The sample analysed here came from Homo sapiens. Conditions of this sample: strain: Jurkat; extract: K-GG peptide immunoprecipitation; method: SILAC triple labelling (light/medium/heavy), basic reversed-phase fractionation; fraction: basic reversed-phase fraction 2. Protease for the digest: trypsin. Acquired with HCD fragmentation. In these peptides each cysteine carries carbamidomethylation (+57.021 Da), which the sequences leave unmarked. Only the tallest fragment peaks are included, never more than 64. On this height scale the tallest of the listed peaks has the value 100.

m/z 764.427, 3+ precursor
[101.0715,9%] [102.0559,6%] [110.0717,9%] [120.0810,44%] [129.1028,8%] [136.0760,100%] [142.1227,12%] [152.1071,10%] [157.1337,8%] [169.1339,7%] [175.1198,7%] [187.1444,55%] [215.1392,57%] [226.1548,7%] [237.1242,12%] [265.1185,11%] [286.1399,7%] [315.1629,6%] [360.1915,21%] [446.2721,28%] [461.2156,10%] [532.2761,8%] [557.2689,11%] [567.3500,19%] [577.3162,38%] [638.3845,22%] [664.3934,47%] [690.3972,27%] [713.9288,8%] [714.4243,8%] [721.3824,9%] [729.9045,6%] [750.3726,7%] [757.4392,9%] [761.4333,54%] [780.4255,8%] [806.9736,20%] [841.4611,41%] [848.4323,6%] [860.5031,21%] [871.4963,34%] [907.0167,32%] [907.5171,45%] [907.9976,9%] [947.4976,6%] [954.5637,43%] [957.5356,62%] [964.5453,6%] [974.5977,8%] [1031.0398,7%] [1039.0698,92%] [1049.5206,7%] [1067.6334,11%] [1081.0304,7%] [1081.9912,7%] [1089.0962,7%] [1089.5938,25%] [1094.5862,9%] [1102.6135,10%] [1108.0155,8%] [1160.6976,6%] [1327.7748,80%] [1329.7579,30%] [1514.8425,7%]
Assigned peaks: 175.1198: y1 | 446.2721: y4 | 577.3162: y5 | 690.3972: y6 | 761.4333: y7 | 860.5031: y8 | 1327.7748: y12 | 664.3934: y12++ | 713.9288: y13++ | 757.4392: y14++ | 806.9736: y15++ | 871.4963: y16++ | 907.0167: y17++ | 957.5356: y18++ | 1039.0698: y19++ | 1089.5938: y20++ | 215.1392: b2 | 360.1915: b3-H2O | 532.2761: b5-H2O | 187.1444: a2 | 226.1548: int PK | 237.1242: int TY-CO | 265.1185: int TY | 567.3500: int PKELV | 638.3845: int PKELVA | 102.0559: imm. E | 136.0760: imm. Y | 714.4243: y13++ isotope | 907.5171: y17++ isotope
Putative peptide: LTYTAEVSVPKELVALMSAIR
How sure: high, 99%
Alternative assignments: none found
Modifications: none
Calculated monoisotopic mass: 2290.2607 Da
Matched intensity: 70%
Protein match: Leukotriene A-4 hydrolase (LTA4H, P09960)